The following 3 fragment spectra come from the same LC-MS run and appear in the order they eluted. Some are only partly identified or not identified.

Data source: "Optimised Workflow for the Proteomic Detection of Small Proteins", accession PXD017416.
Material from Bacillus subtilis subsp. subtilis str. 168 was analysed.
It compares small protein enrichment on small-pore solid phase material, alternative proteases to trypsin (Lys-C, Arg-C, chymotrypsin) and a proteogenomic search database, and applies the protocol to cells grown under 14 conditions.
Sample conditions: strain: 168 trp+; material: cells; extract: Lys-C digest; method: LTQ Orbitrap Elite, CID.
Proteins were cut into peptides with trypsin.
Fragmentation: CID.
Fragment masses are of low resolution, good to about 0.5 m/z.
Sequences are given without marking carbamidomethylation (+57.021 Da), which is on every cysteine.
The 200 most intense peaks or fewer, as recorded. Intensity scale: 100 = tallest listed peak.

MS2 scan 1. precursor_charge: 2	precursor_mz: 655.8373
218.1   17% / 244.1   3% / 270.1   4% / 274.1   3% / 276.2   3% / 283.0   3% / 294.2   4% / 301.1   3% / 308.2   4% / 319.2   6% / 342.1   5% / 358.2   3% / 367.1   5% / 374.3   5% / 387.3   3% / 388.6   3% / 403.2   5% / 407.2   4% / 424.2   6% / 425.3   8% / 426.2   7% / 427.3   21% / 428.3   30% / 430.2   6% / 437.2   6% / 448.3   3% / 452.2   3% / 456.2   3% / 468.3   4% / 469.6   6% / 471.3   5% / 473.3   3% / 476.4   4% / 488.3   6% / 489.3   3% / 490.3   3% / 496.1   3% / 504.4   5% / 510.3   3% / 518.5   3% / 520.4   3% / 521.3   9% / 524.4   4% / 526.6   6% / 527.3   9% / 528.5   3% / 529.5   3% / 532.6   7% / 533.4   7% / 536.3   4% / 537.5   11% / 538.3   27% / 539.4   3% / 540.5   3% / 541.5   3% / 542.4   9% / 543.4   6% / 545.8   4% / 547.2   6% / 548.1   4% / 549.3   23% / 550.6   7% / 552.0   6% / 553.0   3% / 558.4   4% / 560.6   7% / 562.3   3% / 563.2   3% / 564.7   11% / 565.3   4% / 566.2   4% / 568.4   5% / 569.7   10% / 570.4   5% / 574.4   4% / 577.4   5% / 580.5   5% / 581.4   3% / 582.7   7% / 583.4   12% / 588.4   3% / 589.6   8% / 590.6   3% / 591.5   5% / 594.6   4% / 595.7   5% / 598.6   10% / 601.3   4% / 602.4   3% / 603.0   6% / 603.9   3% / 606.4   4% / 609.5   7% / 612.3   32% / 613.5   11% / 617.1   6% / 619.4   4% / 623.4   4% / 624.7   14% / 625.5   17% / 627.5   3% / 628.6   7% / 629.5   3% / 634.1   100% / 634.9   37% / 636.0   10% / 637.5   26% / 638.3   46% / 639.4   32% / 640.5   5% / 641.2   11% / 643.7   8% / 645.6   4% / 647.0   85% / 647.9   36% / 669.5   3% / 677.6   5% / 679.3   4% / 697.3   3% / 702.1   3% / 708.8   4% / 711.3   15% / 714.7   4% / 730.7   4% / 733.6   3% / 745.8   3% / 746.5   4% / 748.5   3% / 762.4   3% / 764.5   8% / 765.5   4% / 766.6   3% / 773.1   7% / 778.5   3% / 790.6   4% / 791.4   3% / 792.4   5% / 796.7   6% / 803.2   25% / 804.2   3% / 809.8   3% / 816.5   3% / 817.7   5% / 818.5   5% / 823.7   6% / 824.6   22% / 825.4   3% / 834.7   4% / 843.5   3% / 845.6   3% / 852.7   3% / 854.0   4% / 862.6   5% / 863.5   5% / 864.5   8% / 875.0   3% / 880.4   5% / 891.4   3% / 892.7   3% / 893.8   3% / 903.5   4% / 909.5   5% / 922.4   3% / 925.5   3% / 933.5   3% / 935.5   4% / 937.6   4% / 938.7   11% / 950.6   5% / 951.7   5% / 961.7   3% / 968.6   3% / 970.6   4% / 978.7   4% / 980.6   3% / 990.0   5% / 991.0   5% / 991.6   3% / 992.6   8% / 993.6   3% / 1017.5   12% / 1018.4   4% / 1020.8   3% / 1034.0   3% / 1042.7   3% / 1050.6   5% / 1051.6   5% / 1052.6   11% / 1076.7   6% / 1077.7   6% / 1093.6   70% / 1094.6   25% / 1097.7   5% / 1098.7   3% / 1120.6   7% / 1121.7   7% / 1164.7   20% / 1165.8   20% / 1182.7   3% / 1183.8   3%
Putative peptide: (carb)-GIFSVSRSTDAK (confidence 0.70)
Assigned peaks: b6 = 634.1, precursor-H2O 2+ = 647.0, b10 = 1093.6, b6 isotope = 634.9, b10 isotope = 1094.6, y10 2+ = 549.3, b11 = 1164.7, y2 = 218.1, y5 = 521.3, b4 = 448.3

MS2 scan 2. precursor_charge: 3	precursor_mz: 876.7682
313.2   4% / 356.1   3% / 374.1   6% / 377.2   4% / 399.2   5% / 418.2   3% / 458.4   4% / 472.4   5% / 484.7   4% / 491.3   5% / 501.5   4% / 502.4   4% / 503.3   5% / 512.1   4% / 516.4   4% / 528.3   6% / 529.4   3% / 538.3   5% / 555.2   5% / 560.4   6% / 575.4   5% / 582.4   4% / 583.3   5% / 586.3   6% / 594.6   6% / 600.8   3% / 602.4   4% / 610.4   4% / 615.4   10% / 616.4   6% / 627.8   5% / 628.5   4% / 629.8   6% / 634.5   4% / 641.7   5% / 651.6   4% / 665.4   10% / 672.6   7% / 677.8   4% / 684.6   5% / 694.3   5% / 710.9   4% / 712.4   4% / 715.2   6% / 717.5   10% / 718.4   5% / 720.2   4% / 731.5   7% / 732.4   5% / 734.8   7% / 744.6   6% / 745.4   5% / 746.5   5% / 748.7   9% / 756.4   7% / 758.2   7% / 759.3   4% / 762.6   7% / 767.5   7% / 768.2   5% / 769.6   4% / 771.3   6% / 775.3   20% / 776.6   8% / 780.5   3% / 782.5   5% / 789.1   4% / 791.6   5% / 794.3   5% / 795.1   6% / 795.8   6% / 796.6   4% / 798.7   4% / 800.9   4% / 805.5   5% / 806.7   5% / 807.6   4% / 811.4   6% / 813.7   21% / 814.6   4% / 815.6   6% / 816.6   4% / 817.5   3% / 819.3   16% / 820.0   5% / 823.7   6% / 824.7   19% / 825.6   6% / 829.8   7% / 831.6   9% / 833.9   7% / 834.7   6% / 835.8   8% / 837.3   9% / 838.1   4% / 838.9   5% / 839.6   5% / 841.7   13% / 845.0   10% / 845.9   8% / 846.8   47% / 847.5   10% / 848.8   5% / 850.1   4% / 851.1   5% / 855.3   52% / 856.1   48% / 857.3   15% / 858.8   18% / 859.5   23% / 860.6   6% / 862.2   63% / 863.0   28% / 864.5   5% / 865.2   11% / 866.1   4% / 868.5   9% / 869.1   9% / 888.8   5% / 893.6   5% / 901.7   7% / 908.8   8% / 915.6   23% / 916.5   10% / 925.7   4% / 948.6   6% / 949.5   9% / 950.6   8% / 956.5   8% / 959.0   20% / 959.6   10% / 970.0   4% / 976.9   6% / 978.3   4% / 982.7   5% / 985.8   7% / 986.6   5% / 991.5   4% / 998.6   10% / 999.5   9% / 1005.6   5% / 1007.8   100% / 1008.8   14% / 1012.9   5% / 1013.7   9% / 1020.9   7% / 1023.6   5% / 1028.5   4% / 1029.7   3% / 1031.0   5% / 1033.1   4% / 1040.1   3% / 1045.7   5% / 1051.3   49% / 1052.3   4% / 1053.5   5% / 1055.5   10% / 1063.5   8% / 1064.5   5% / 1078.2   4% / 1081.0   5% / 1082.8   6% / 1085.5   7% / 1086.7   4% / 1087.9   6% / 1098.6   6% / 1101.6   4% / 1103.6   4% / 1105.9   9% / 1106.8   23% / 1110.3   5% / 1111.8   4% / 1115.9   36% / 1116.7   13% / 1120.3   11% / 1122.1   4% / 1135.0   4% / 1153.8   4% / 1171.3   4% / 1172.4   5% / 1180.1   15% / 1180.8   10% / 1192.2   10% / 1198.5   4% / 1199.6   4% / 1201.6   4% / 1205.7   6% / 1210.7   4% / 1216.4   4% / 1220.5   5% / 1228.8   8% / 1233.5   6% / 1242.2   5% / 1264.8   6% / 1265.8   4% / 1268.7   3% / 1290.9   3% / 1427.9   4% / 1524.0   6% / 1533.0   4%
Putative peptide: (carb)-LLEESPSPALDSEIREQMGDAAVK (confidence 0.55)
Assigned peaks: y19 2+ = 1007.8, y20 2+ = 1051.3, y21 2+ = 1115.9, y21-H2O 2+ = 1106.8, y17 2+ = 915.6, y18 2+ = 959.0, y14 2+ = 775.3, y23 3+ = 824.7, y8 = 819.3, y22 2+ = 1180.1, b5 = 615.4, y19-H2O 2+ = 998.6, b22 2+ = 1192.2, y13 2+ = 717.5, b9-H2O = 949.5, y15 2+ = 831.6, a8 = 868.5, b4 = 528.3, b5 isotope = 616.4, y5 = 503.3, b3 = 399.2, b6 = 712.4

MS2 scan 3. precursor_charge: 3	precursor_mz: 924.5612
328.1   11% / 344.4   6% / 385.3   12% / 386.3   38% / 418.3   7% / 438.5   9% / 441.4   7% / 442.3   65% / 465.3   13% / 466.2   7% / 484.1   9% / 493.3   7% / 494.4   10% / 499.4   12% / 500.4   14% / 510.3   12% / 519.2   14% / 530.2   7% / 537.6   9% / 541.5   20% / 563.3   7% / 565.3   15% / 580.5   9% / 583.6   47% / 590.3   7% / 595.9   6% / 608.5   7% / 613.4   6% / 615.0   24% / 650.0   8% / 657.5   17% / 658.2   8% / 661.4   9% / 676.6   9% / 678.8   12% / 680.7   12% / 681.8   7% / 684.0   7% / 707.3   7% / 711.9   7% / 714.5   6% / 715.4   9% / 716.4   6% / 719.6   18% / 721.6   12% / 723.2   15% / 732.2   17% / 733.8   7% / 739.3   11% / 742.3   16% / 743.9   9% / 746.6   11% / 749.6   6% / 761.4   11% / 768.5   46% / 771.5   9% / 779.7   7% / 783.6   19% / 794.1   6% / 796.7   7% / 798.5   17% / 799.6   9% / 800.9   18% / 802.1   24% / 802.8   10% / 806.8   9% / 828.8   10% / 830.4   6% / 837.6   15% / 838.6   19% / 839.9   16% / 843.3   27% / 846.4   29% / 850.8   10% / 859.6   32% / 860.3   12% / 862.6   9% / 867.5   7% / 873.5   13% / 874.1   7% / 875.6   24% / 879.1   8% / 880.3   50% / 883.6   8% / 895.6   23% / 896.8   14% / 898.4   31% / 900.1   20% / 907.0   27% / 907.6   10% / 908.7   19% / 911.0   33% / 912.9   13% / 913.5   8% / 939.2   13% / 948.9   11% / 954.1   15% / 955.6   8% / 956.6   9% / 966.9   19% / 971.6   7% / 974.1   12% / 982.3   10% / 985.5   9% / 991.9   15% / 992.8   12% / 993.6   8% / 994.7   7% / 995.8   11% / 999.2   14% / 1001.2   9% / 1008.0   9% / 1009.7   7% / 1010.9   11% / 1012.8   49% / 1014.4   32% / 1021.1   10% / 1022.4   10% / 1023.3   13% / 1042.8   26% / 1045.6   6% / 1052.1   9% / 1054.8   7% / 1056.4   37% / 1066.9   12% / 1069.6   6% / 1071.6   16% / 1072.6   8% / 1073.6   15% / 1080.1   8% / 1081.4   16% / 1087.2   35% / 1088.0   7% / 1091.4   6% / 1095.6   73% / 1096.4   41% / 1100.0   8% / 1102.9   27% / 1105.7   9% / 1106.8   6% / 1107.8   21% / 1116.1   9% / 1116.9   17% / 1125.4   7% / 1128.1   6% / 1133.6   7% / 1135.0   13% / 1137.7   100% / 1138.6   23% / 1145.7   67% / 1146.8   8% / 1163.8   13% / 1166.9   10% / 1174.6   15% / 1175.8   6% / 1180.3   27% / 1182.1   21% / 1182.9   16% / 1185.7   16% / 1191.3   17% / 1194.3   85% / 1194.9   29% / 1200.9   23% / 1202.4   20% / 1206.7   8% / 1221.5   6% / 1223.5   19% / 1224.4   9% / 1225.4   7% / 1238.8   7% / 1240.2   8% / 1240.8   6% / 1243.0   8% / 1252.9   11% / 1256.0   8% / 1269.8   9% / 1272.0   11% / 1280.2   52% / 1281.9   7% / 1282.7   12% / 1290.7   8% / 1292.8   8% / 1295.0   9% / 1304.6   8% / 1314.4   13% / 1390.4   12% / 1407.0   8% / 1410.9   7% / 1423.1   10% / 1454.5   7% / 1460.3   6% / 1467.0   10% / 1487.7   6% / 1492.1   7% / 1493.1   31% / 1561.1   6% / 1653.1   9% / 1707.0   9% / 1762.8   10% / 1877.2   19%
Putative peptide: unassigned